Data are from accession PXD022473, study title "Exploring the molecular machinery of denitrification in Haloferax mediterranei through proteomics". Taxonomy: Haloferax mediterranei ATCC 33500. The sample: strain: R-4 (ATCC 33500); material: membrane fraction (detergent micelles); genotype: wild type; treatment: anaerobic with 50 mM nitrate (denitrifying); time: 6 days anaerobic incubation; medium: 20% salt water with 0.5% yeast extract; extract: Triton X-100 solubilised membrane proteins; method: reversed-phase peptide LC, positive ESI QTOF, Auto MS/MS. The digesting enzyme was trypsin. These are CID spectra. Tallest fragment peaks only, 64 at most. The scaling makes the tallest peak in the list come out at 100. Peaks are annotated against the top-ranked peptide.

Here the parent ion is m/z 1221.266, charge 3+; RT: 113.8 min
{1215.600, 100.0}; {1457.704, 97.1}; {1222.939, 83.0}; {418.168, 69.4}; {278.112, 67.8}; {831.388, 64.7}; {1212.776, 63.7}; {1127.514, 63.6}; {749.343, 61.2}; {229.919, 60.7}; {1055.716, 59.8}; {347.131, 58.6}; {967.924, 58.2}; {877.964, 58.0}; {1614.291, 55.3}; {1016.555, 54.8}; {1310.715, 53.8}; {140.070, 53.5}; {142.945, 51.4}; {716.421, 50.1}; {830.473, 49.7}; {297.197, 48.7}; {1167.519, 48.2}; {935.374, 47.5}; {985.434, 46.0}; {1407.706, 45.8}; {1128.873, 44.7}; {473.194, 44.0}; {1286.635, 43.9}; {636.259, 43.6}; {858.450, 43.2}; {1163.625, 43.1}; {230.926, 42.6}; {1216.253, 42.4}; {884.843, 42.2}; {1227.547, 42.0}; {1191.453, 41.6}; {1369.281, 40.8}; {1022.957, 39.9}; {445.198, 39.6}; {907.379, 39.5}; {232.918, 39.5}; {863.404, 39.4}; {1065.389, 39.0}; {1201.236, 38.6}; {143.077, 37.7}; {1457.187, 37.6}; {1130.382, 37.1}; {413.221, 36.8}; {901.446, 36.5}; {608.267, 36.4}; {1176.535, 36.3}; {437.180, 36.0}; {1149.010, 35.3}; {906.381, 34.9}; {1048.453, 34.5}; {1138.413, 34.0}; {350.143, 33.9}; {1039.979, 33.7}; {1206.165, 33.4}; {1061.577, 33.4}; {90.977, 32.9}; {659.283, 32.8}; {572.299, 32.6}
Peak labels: 278.112 b2, 347.131 b3-H2O, 418.168 b4-H2O, 608.267 a6, 636.259 b6, 716.421 y8, 749.343 b7, 830.473 y9, 831.388 b8-NH3, 1016.555 y11, 1163.625 y12, 1215.600 precursor-NH3³⁺, 1286.635 y25²⁺, 1310.715 y13, 1407.706 y27²⁺
Match: YNSAAELVNQIQTEGQNSPADVFFSVNAGSLGALK with a sodium ion in place of a proton (+21.982 Da) (unlocalised) [0.40] or something unlisted [0.60]